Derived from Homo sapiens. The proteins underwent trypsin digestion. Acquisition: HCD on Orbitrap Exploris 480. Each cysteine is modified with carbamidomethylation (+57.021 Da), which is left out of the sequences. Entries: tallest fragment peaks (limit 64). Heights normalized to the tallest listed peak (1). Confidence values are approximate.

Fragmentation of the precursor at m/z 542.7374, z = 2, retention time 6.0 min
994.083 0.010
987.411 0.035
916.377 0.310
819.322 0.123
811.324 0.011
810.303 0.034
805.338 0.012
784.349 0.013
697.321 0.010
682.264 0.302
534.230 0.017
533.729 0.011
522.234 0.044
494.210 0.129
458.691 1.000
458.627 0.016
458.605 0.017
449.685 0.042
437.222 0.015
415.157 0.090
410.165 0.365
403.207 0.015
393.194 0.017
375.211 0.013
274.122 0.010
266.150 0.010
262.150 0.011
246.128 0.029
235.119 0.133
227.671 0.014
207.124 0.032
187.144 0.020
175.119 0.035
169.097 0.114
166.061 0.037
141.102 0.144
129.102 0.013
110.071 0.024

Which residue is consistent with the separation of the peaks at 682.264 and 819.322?
The distance between the peaks is 137.058, which fits the residue mass of histidine (H), 137.059.

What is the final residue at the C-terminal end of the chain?
Arginine, symbol R.

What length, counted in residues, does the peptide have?
Residues: 9.

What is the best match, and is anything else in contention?
PAPHCEMSR
Probability: 99%

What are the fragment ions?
{"y1+ +R": 175.119, "y2+ +S": 262.150, "y3+ +M": 393.194, "y4+ +E": 522.234, "y5+ +C": 682.264, "y6+ +H": 819.322, "y6++": 410.165, "y7+ +P": 916.377, "y7++": 458.691, "y8+ +A": 987.411, "y8++": 494.210, "b2+ +PA": 169.097, "b3+ +P": 266.150, "b4+ +H": 403.207, "y7-H2O++": 449.685, "a2+": 141.102, "a4+": 375.211, "precursor-H2O++": 533.729, "int(PH-CO)": 207.124, "int(PH)": 235.119, "immonium H": 110.071}

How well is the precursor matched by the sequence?
Theoretical m/z = 542.7368, thus error = +1.2 ppm.

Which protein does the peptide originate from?
Tapasin (TAPBP, O15533), residues 87 to 95.